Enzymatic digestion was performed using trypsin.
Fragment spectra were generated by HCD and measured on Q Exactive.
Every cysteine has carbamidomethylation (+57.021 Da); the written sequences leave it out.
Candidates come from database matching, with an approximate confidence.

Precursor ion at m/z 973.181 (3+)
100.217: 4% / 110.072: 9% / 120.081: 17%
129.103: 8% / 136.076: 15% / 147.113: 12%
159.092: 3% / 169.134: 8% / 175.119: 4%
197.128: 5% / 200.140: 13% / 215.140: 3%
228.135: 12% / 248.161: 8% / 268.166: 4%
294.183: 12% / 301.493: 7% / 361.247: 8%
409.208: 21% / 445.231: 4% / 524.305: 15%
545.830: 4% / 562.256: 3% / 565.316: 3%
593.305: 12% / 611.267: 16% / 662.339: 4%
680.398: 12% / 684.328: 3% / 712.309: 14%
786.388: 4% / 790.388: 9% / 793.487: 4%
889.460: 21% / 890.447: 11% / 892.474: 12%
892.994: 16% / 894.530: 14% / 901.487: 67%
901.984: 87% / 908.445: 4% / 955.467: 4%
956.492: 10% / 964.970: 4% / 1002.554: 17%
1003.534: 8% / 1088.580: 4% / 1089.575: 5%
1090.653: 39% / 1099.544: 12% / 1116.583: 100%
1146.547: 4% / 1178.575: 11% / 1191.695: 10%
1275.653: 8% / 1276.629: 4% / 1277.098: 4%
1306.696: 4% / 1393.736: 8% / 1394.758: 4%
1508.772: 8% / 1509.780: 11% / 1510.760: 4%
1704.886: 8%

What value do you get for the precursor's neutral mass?
Neutral mass = 3 × (m/z − 1.00728) = 2916.521 Da.

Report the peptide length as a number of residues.
The peptide has 27 residues.

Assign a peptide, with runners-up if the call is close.
NLVEHPAQLNPPVDSDTPVTLGVYLTK (0.99)

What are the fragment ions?
110.072 is imm H, 129.103 is y1-H2O, 136.076 is imm Y, 147.113 is y1, 169.134 is internal PV-CO, 197.128 is internal PV, 200.140 is a2, 215.140 is internal TL, 228.135 is b2, 248.161 is y2, 294.183 is internal PPV, 361.247 is y3, 409.208 is internal PPVD, 445.231 is b8^2, 524.305 is y4, 545.830 is y10^2, 593.305 is b5, 611.267 is internal PPVDSD, 680.398 is y6, 793.487 is y7, 889.460 is b8, 892.474 is y17-H2O^2, 894.530 is y8, 901.487 is y17^2, 901.984 is y17^2+i, 1002.554 is b9, 1088.580 is a10, 1089.575 is a10+i, 1090.653 is y10, 1099.544 is b10-NH3, 1116.583 is b10, 1191.695 is y11, 1393.736 is y13, 1508.772 is y14, 1509.780 is y14+i, 1704.886 is y16

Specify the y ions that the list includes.
y1, y2, y3, y4, y6, y7, y8, y10, y11, y13, y14, y16 and y17.

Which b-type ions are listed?
b2, b5, b8, b9 and b10.

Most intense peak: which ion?
The ion at m/z 1116.583 is b10, corresponding to the first 10 residues (NLVEHPAQLN), charge 1+.

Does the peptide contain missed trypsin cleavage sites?
None present.